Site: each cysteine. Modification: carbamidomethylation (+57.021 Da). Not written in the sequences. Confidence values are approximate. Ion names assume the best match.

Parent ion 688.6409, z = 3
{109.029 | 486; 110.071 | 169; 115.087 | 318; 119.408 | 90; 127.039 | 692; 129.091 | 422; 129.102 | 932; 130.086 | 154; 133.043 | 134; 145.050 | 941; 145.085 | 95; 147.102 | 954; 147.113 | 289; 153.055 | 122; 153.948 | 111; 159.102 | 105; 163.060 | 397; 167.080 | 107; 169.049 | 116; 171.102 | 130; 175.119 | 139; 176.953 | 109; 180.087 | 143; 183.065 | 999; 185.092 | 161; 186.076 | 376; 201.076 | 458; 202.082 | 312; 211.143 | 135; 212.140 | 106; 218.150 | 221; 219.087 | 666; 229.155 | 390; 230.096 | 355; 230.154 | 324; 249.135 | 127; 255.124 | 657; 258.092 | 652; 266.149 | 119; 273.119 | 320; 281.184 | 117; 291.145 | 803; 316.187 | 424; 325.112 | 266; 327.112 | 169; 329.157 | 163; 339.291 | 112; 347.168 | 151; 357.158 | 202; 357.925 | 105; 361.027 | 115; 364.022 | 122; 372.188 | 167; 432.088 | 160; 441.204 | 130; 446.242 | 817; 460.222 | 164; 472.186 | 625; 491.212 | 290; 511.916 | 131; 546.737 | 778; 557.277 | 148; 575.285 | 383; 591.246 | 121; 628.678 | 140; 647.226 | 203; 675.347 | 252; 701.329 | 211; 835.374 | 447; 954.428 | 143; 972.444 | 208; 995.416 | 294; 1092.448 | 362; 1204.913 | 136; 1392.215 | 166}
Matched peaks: 129.102: y1-H2O+; 446.242: y4+; 546.737: y9++; 472.186: int(PCVD); 835.374: y7+; 1092.448: y9+; 230.154: b2+; 995.416: y8+; 147.113: y1+; 675.347: y6+; 218.150: y2+; 701.329: b6+; 972.444: b9+; 647.226: int(PCCTQ); 357.158: int(PCV); 130.086: y1-NH3+; 557.277: y5-NH3+; 954.428: b9-H2O+; 133.043: immonium C(cam); 212.140: b2-H2O+
Possible peptides:
- TKPCVDPSSPCCTQPMAK: secure, 99%
Mods: only the fixed ones
Elemental formula: C83H138N24O29S4
Calculated monoisotopic mass: 2062.8944 Da
Mass error: +3.1 ppm
Explained intensity: 30%
Protein's organism: Chlamydomonas reinhardtii
Measured neutral mass: 2062.901 Da
Order not shown by the fragments: T1-K2, P3-D6, P7-S9, T13-Q14, P15-M16

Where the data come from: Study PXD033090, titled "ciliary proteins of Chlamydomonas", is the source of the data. organism=Chlamydomonas reinhardtii. The sample: strain: 21gr (CC-1690, mt+); genotype: wild type; material: cilia. Peptides were produced with trypsin as the protease. Mass spectrometer Q Exactive HF, fragmentation HCD.